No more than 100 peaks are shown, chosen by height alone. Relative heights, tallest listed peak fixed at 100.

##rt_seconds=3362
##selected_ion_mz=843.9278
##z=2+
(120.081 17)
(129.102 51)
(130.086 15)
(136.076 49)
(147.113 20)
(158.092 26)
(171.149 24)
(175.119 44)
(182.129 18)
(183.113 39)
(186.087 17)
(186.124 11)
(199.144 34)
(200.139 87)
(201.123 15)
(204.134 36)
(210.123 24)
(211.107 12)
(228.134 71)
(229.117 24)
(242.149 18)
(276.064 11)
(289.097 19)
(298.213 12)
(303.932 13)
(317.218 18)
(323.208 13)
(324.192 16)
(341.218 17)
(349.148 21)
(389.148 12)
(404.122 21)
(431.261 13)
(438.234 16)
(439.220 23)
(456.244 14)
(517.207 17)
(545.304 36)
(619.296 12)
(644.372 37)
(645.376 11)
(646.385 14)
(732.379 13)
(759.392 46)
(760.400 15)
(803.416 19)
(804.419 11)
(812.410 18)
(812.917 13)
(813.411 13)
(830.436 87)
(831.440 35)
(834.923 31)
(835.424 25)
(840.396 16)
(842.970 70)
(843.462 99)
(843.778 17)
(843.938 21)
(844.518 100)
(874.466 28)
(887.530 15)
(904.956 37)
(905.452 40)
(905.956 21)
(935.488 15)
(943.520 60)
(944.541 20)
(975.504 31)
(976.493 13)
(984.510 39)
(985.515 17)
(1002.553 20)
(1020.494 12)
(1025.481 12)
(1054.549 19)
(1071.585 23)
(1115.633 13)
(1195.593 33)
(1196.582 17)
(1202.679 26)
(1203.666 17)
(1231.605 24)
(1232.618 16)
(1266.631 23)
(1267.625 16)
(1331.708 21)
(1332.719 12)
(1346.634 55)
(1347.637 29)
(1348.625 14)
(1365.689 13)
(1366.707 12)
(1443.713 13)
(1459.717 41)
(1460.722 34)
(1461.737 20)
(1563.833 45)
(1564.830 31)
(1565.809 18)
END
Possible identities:
- QVIDC(+57.02)QLADVNNLGK (confidence 0.99)
PTMs: carbamidomethylation on C5
Formula: C70H119N21O25S
Theoretical neutral mass: 1685.8407 Da
Precursor error: +0.2 ppm
Share of listed intensity explained: 48%
Cleavages seen: 13 of 14
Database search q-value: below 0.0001
Protein: Cytosol aminopeptidase (Lap3, Q9CPY7)
Taxon: Mus musculus
Neutral mass: 1685.841 Da
Fragment assignments:
830.44,y8
200.14,a2
228.13,b2
943.52,y9
1346.63,y12
129.10,y1-H2O
759.39,y7
1459.72,y13
644.37,y6
545.30,y5
204.13,y2
831.44,y8 13C
1460.72,y13 13C
834.92,precursor-H2O^2
1347.64,y12 13C
835.42,precursor-H2O^2 13C
210.12,b2-H2O
1231.61,y11
229.12,ID internal
439.22,b4-NH3
1071.59,y10
404.12,DC(+57.02)Q internal
1461.74,y13 13C2
147.11,y1
289.10,C(+57.02)Q internal
1054.55,y10-NH3
242.15,QL internal
317.22,y3
517.21,IDC(+57.02)Q internal
341.22,b3
324.19,b3-NH3
840.40,b7-NH3
438.23,b4-H2O
1232.62,y11 13C
130.09,y1-NH3
760.40,y7 13C
201.12,ID-CO internal
456.24,b4
431.26,y4
323.21,b3-H2O
389.15,IDC(+57.02) internal
211.11,b2-NH3
645.38,y6 13C
186.12,y2-H2O
276.06,DC(+57.02) internal

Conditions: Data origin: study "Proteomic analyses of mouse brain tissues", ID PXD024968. Origin (species): Mus musculus. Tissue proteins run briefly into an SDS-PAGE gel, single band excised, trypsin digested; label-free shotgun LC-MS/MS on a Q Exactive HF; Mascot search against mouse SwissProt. The peptides result from digestion with trypsin. Fragmentation: HCD; instrument: Q Exactive HF.